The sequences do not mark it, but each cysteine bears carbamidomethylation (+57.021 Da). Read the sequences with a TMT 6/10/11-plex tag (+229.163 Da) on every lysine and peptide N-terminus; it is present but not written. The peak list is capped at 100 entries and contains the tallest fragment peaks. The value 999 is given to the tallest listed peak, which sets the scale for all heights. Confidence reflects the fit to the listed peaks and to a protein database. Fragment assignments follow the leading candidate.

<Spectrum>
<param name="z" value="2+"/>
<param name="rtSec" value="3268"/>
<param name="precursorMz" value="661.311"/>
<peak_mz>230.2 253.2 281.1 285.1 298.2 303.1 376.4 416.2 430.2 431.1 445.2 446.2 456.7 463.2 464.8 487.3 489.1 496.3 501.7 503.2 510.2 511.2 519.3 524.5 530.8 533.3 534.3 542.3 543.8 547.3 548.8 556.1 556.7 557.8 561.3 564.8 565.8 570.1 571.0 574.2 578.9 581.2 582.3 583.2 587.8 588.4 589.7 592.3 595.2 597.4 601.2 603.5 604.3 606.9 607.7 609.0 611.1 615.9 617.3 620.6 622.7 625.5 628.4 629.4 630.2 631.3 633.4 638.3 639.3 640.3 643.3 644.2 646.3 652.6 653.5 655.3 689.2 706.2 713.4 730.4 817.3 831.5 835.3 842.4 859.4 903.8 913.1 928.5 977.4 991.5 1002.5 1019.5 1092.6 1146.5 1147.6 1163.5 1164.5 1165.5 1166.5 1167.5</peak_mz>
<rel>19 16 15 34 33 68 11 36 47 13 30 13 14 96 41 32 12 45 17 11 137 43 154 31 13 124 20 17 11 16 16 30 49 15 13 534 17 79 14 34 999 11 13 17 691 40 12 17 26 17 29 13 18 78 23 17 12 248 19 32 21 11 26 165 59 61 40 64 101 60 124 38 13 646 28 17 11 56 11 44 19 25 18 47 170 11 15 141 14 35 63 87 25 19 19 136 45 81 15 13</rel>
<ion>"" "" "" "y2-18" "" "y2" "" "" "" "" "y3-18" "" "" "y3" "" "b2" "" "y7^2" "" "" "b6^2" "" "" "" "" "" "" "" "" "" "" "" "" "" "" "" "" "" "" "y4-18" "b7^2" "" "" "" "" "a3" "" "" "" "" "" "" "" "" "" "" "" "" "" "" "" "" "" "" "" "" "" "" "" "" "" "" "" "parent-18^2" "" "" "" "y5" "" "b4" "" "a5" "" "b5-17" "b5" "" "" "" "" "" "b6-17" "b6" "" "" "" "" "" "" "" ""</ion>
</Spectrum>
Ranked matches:
* TRENECHF 0.99
Modified residues: only the fixed ones
Calculated monoisotopic mass: 1320.6084 Da
Cleavages seen: 7 of 7
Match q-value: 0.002
Species: Rattus norvegicus
Observed mass: 1320.607 Da
Specificity: one end was not made by the enzyme
Order taken from the database: none

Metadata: Organism(s): Rattus norvegicus. Sample conditions: strain: Han Wistar (RjHan:WI); time: 12 weeks on diet; diet: CDAA and CSAA animals mixed in one TMT plex. Digestion was done with trypsin. Instrument used: Orbitrap Fusion Lumos. Fragmentation used: CID. Fragment m/z values are accurate only to about 0.5.